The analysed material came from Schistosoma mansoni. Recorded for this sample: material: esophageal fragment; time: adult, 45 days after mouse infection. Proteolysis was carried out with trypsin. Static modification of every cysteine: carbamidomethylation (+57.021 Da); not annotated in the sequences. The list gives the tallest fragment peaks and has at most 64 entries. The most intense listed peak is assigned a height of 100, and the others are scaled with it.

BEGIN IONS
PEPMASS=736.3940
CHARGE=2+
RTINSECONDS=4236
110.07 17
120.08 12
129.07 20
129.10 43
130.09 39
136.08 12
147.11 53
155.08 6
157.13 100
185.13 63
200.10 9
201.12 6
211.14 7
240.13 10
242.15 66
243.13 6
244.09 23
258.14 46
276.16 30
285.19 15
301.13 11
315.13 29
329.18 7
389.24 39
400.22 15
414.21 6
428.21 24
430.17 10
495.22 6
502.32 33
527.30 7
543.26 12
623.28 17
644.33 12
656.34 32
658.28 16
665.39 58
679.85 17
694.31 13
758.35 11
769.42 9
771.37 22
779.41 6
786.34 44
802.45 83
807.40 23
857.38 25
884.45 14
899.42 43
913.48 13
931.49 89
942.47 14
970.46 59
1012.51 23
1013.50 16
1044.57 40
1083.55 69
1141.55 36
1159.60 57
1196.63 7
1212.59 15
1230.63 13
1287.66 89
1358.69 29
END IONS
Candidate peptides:
* IAGADIEHYLLEK	0.99
Modified residues: none | Theoretical neutral mass: 1470.7718 Da | Mass error: +1.1 ppm | Matched intensity: 78% | Backbone bonds with an ion: 12 of 12 | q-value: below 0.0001 | Neutral mass: 1470.773 Da
Peak labels:
110.07 H immonium
129.07 AG internal
129.10 y1-H2O
130.09 y1-NH3
136.08 Y immonium
147.11 y1
157.13 a2
185.13 b2
200.10 AGA internal
242.15 b3
243.13 IE internal
244.09 GAD internal
258.14 y2-H2O
276.16 y2
301.13 HY internal
315.13 AGAD internal
389.24 y3
400.22 a5
414.21 HYL internal
428.21 b5
430.17 EHY internal
495.22 DIEH internal
502.32 y4
527.30 HYLL internal
543.26 IEHY internal
644.33 y11²⁺
665.39 y5
679.85 y12²⁺
779.41 a8
802.45 y6
807.40 b8
913.48 y7-H2O
931.49 y7
942.47 a9
970.46 b9
1044.57 y8
1083.55 b10
1159.60 y9
1196.63 b11
1230.63 y10
1287.66 y11
1358.69 y12